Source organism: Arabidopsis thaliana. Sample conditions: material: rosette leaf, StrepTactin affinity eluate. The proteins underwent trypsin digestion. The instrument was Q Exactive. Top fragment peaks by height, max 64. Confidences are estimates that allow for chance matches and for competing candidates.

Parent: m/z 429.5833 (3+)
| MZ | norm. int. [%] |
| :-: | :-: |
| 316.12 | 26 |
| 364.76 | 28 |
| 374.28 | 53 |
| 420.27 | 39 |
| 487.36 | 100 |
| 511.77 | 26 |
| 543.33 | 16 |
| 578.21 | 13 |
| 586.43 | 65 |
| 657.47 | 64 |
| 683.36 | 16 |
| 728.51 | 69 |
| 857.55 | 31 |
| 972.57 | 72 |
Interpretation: NSLDEAAVLVKK [very high]
Modifications: none; Precursor mass error: +3.0 ppm; Intensity explained: 82%
Assignments: int DEA = 316.12 | y(7)++ = 364.76 | y(8)-H2O++ = 420.27 | y(4) = 487.36 | y(10)++ = 543.33 | y(5) = 586.43 | y(6) = 657.47 | y(7) = 728.51 | y(8) = 857.55 | y(9) = 972.57